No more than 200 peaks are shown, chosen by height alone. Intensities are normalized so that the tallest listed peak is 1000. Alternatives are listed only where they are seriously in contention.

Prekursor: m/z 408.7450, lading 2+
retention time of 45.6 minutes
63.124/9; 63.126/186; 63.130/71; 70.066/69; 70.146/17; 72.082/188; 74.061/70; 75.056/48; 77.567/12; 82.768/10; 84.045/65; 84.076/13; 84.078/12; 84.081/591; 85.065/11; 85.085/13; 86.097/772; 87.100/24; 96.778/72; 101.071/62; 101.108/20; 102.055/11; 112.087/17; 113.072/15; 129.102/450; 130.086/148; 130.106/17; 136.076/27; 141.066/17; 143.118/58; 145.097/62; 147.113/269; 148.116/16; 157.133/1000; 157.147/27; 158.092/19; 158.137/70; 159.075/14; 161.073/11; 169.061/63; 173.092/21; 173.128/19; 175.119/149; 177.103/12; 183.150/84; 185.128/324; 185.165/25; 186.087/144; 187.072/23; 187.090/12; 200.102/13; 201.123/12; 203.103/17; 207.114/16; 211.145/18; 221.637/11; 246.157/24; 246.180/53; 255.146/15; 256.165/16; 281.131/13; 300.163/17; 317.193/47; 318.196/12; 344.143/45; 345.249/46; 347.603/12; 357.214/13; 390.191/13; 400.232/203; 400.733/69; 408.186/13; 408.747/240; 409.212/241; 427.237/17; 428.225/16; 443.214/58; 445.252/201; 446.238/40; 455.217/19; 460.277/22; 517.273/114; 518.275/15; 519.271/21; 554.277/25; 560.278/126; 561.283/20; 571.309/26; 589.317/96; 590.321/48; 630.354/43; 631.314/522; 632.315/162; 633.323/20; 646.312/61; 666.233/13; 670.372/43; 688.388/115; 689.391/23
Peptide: KVEDVVK [99%]
Molecular formula: C36H65N9O12
Mass error: +0.2 ppm
Matched intensity: 34%
Backbone bonds with an ion: 6 of 6
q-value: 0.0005
Termini: one end was not made by the enzyme
Order not fixed by the main ion series: none
Peaks accounted for: y1 (147.113), y2 (246.180), y3 (345.249), y4 (460.277), y5 (589.317), y6 (688.388), b3 (357.214), b5 (571.309), b6 (670.372), y1-H2O (129.102), y1-NH3 (130.086), y4-H2O++ (221.637), b2-NH3 (211.145), b4-NH3 (455.217), b5-NH3 (554.277), a1 (101.108), p-NH3++ (400.232), p++ (408.747), imm. V (72.082), imm. E-H2O (84.045), imm. K-NH3 (84.081), imm. E (102.055), imm. K-NH3 isotope (85.085), y1-H2O isotope (130.106), y1 isotope (148.116), p-NH3++ isotope (400.733), y5 isotope (590.321), y6 isotope (689.391)

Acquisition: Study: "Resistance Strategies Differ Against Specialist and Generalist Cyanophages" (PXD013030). Experimental condition: organism: Synechococcus; treatment: cyanophage infection. Digest: trypsin. Setup: Q Exactive, HCD.